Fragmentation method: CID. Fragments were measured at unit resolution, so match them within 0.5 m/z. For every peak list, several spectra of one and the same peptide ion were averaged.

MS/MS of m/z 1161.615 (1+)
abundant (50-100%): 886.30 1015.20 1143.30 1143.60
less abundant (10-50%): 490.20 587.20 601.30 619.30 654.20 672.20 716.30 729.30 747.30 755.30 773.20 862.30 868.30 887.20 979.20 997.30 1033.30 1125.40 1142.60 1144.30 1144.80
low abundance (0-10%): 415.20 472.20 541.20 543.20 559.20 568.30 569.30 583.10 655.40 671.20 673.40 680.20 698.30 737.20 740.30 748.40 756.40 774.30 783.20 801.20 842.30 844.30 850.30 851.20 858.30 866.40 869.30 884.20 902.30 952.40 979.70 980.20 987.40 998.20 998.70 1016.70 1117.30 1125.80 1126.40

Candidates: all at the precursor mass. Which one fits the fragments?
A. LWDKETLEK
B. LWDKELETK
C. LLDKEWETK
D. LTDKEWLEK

A fits best. b and y ions matched in the spectrum: 10 for A, 8 for B, 1 for C and 4 for D.

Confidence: very strong
Annotation: y4+ (490.20); y5+ (619.30); b5-H2O+ (654.20); b5+ (672.20); y6-H2O+ (729.30); y6+ (747.30); y6+ isotope (748.40); b6-H2O+ (755.30); b6-H2O+ isotope (756.40); b6+ (773.20); b6+ isotope (774.30); y7+ (862.30); b7-H2O+ (868.30); b7-H2O+ isotope (869.30); b7+ (886.30); b7+ isotope (887.20); b8-H2O+ (997.30); b8-H2O+ isotope (998.20); parent-H2O+ (1143.60)